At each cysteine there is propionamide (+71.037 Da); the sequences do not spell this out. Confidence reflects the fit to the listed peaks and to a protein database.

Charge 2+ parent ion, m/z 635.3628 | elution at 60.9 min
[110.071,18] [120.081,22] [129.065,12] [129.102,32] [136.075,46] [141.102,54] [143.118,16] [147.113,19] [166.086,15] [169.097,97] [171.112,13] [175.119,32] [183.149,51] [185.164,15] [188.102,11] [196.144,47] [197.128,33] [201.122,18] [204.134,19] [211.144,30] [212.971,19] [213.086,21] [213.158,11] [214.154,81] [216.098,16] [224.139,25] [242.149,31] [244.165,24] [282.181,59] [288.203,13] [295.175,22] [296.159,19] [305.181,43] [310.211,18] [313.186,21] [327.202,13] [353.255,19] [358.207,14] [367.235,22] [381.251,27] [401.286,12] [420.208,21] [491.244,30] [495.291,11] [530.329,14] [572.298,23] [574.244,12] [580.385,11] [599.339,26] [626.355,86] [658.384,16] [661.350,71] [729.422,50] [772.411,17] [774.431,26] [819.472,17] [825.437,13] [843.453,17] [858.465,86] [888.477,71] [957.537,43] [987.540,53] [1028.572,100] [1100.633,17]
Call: QIAVEAQEILR
Estimated probability: 99%
Could also be: nothing close
Mods: none | Elemental formula: C55H96N16O18 | Theoretical neutral mass: 1268.7089 Da | Error: +1.7 ppm | Bonds covered: 9 of 10 | Source protein: Flotillin-2 (FLOT2, A6QLR4) | Protein positions: 267-277
Fragment matches: 175.119: y1 | 288.203: y2 | 401.286: y3 | 530.329: y4 | 658.384: y5 | 729.422: y6 | 858.465: y7 | 957.537: y8 | 1028.572: y9 | 242.149: b2 | 313.186: b3 | 224.139: b2-H2O | 295.175: b3-H2O | 296.159: b3-NH3 | 214.154: a2 | 626.355: parent-H2O^2
Probable second peptide in the scan: NTGTEAPDYLATVDVNPK, 3+, precursor 635.65. Ions: 147.113: y1 | 216.098: b2 | 244.165: y2 | 358.207: y3 | 572.298: y5 | 574.244: b6 | 843.453: y8

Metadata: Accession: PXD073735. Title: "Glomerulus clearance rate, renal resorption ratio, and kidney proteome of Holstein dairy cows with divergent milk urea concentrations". The sample originates from Bos taurus. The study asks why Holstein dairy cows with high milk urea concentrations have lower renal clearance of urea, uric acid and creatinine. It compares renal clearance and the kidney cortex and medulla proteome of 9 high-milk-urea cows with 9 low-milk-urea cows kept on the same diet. Sample details: strain: German Holstein; material: kidney cortex and medulla; medium: total mixed ration, 15% crude protein. Digestion enzyme: trypsin. The measurements were made on Q Exactive HF.